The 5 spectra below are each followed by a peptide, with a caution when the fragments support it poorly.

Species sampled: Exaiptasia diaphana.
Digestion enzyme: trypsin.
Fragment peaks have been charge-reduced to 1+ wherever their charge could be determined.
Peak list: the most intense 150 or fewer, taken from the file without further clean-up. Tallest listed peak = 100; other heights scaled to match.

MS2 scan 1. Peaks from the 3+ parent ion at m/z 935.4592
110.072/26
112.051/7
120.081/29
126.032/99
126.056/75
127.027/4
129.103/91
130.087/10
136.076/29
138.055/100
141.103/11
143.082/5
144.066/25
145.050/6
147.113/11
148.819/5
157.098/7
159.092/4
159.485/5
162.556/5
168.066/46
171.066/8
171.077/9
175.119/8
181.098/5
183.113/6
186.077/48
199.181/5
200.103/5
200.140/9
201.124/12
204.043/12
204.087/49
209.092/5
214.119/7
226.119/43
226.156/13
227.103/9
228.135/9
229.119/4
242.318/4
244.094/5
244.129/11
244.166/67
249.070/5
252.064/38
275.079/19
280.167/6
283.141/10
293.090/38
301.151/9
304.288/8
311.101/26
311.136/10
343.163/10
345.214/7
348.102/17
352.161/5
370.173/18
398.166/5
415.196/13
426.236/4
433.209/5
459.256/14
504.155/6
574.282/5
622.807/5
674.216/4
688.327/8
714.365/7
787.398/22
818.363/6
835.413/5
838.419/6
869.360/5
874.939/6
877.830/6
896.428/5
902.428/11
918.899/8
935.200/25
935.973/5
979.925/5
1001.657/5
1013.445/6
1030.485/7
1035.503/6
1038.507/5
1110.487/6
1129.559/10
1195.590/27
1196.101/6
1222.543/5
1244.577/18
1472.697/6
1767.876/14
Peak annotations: no assignments
Leading candidate: unknown

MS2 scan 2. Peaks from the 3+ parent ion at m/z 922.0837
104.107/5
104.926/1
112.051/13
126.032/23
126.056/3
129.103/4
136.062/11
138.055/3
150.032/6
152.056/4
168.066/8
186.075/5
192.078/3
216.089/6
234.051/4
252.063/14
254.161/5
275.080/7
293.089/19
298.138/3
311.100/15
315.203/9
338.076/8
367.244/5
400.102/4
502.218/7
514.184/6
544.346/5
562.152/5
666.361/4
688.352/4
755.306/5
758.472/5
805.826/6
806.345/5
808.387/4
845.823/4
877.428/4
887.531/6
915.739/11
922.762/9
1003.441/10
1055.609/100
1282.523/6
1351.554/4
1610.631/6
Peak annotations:
315.203	y(3)
544.346	y(5)
758.472	y(7)
887.531	y(8)
1055.609	y(10)
254.161	b(2)
367.244	b(3)
808.387	b(7)
1282.523	b(11)
129.103	y(1)-H2O
1351.554	b(12)-H3PO4
755.306	b(14)-H3PO4(2+)
1610.631	b(15)-H3PO4
805.826	b(15)-H3PO4(2+)
845.823	b(15)-H2O(2+)
915.739	precursor-H2O(3+)
298.138	internal PAE
Leading candidate: RPLPNDDEDDDS[+79.9663]TGTPAETITKPAK selected as M+1 (0.55); else RPLPNDDEDDDST[+79.9663]GTPAETITKPAK selected as M+1 (0.15); else RPLPNDDEDDDSTGT[+79.9663]PAETITKPAK selected as M+1 (0.15)
The doubt is over which residue is modified.
Organism: Exaiptasia diaphana

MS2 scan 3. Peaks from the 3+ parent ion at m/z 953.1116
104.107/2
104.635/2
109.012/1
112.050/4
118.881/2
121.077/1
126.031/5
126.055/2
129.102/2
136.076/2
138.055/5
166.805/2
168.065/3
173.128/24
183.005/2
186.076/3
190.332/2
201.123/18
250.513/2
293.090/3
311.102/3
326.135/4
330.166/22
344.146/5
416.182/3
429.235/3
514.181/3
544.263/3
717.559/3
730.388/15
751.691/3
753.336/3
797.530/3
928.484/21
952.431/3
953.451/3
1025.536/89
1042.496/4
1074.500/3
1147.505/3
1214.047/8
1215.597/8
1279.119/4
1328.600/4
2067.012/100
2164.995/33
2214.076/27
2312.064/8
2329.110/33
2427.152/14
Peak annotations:
730.388	y(7)
928.484	y(9)
1025.536	y(10)
2164.995	y(19)
2312.064	y(20)
1214.047	y(21)(2+)
201.123	b(2)
330.166	b(3)
429.235	b(4)
544.263	b(5)
2067.012	y(19)-H3PO4
2214.076	y(20)-H3PO4
2329.110	y(21)-H3PO4
1279.119	y(23)-H3PO4(2+)
173.128	a(2)
326.135	internal EVD-H2O
344.146	internal EVD
Leading candidate: SLEVDFPEEFDKVS[+79.9663]QPPTPSGSLNR selected as M+2 (0.90)
PTMs: phosphorylation on S14 | Bonds covered: 8 of 24

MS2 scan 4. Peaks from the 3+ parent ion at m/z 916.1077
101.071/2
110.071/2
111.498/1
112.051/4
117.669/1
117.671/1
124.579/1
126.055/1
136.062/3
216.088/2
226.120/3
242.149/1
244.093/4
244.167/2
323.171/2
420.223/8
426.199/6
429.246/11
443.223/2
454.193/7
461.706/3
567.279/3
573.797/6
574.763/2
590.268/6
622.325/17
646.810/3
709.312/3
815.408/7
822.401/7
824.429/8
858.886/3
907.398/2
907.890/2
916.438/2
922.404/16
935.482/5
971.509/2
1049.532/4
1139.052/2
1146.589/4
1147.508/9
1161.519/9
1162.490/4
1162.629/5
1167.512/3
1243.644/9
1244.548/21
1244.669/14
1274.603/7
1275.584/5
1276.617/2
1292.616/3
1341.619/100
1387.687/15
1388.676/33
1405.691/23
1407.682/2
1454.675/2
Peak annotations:
429.246	y(4)
922.404	y(9)
461.706	y(9)(2+)
1147.508	y(11)
1341.619	y(13)
244.093	b(2)
590.268	b(11)(2+)
1292.616	b(12)
646.810	b(12)(2+)
1405.691	b(13)
824.429	y(9)-H3PO4
1049.532	y(11)-H3PO4
1146.589	y(12)-H3PO4
573.797	y(12)-H3PO4(2+)
1243.644	y(13)-H3PO4
622.325	y(13)-H3PO4(2+)
454.193	b(5)-NH3
567.279	b(6)-NH3
1161.519	b(11)-H2O
1162.490	b(11)-NH3
1274.603	b(12)-H2O
1275.584	b(12)-NH3
1387.687	b(13)-H2O
1388.676	b(13)-NH3
101.071	a(1)
226.120	internal PQ
323.171	internal PPQ
420.223	internal PPPQ
110.071	immonium H
Leading candidate: QN[+0.9840]GGILDVDEHILPPPQPS[+79.9663]AASPGQK (0.90)
PTMs: deamidation on N2 and phosphorylation on S19 | Mass error: +0.1 ppm | Bonds covered: 7 of 25 | Organism: Exaiptasia diaphana

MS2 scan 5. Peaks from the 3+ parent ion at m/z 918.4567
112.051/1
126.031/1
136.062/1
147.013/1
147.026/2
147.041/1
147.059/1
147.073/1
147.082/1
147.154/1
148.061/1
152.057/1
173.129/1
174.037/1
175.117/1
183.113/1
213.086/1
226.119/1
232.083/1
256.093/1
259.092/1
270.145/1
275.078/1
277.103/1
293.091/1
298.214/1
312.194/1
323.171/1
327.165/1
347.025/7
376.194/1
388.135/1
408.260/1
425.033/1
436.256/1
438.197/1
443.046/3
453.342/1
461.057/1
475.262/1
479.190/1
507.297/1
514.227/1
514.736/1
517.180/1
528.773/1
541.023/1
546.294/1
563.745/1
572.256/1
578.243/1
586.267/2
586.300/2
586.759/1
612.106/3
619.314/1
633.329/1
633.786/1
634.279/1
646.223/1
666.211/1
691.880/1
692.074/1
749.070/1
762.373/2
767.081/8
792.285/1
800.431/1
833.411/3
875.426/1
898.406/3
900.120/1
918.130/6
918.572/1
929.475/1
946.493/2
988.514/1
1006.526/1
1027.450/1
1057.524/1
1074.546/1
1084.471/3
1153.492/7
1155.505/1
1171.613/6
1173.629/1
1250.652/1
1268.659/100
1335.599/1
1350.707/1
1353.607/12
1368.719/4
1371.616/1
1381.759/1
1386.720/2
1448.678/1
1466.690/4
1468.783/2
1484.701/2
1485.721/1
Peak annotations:
175.117	y(1)
376.194	y(3)
475.262	y(4)
546.294	y(5)
633.329	y(6)
762.373	y(7)
833.411	y(8)
946.493	y(9)
1074.546	y(10)
1171.613	y(11)
1268.659	y(12)
1468.783	y(14)
312.194	b(3)
479.190	b(4)
898.406	b(8)
1027.450	b(9)
1084.471	b(10)
1371.616	b(13)
1484.701	b(14)
1057.524	y(10)-NH3
528.773	y(10)-H2O(2+)
1250.652	y(12)-H2O
800.431	b(8)-H3PO4
929.475	b(9)-H3PO4
1153.492	b(11)-H2O
1353.607	b(13)-H2O
1386.720	b(14)-H3PO4
1466.690	b(14)-H2O
226.119	internal PQ
323.171	internal PPQ
436.256	internal LPPQ
Leading candidate: LPTS[+79.9663]PPPQEGSLSLPPQLAESAVNSR selected as M+1 (0.80); else LPT[+79.9663]SPPPQEGSLSLPPQLAESAVNSR selected as M+1 (0.10)
The doubt is over which residue is modified.
Organism: Exaiptasia diaphana